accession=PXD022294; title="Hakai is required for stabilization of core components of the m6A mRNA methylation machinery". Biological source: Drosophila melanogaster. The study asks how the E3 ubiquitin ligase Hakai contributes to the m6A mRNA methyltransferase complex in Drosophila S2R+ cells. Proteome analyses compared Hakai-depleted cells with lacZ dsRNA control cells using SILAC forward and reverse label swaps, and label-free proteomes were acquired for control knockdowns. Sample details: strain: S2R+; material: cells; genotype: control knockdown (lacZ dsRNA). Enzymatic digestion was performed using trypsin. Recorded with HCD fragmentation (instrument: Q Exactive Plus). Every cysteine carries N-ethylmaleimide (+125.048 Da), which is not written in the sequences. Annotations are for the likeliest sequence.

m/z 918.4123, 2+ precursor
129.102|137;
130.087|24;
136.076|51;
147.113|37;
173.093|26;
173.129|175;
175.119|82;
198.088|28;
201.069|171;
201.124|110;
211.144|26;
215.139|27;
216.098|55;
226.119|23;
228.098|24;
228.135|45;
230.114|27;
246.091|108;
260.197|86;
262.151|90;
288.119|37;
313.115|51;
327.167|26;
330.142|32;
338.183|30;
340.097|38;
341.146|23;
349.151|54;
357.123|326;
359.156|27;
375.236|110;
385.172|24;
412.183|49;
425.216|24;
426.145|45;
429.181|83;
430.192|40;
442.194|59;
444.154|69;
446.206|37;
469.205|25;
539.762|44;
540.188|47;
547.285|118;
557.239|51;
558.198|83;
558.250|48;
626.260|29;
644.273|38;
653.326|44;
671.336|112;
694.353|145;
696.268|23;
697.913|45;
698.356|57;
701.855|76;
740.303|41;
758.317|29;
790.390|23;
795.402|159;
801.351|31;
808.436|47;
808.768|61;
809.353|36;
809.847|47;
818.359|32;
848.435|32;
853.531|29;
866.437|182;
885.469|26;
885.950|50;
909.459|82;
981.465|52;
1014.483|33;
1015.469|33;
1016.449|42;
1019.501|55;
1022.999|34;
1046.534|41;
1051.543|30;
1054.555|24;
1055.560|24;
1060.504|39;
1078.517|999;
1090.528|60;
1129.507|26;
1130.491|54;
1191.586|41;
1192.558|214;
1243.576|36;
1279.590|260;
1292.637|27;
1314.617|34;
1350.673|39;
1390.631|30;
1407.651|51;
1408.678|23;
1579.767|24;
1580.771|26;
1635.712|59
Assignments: y1+ = 175.119, y2+ = 262.151, y3+ = 375.236, y5+ = 547.285, y6+ = 694.353, y7+ = 795.402, y8+ = 866.437, y9+ = 981.465, y10+ = 1078.517, y10++ = 539.762, y11+ = 1192.558, y12+ = 1279.590, y13+ = 1407.651, y14+ = 1635.712, y14++ = 818.359, b2+ = 201.124, b3+ = 429.181, b4+ = 557.239, b5+ = 644.273, b6+ = 758.317, y8-H2O+ = 848.435, y10-H2O+ = 1060.504, y13-NH3+ = 1390.631, y14-H2O++ = 809.353, y14-NH3++ = 809.847, b5-H2O+ = 626.260, b6-H2O+ = 740.303, a2+ = 173.129, internal AT = 173.093, internal QS-H2O = 198.088, internal QS = 216.098, internal DAT = 288.119, internal QSN = 330.142, internal CQ = 357.123, internal PDAT = 385.172, internal CQS-H2O = 426.145, internal CQS = 444.154, internal CQSN = 558.198
Candidate peptides:
1) SICQSNPDATFGDISR [99%]
Modifications: only the fixed ones; Calculated mass: 1834.8156 Da; Mass error: -3.0 ppm; Intensity explained: 59%; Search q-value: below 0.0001; Observed mass: 1834.810 Da; Residues the ladder does not order: S1-I2, G12-D13